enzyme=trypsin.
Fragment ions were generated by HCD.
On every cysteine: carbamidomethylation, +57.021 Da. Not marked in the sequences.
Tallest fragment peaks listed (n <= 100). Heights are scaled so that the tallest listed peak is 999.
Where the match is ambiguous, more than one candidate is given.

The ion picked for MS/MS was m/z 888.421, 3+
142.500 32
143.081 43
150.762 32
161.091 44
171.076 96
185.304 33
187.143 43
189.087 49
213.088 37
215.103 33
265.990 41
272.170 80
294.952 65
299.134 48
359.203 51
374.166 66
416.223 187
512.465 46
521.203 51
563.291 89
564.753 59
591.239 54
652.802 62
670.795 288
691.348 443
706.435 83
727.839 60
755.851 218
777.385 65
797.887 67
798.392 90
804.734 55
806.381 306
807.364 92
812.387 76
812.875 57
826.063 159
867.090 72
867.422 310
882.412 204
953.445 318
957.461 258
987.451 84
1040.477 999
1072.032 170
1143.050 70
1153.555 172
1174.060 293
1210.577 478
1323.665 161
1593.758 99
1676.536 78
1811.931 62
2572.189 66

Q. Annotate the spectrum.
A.
272.170 → y2
359.203 → y3
416.223 → y4
563.291 → y5
691.348 → y6
806.381 → y7
953.445 → y8
1040.477 → y9
1153.555 → y10
1210.577 → y11
1323.665 → y12
957.461 → y18++
1072.032 → y20++
1174.060 → y22++
189.087 → b2
374.166 → b4
521.203 → b5
564.753 → b11++
670.795 → b13++
755.851 → b15++
812.387 → b16++
171.076 → b2-H2O
299.134 → b3-H2O
161.091 → a2
867.090 → parent-CH4SO+++
882.412 → parent-H2O+++
213.088 → PD internal

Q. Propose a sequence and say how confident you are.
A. {"STQGM[Oxidation]TKPHSGPDLGISFDQFGSPR": "99%"}

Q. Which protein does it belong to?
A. Protein phosphatase 1 regulatory subunit 3B (PPP1R3B, Q86XI6), residues 239 to 263.

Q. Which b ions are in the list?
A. b2, b4, b5, b11, b13, b15 and b16.

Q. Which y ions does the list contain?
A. y2, y3, y4, y5, y6, y7, y8, y9, y10, y11, y12, y18, y20 and y22.

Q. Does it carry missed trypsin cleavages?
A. Missed cleavages: none.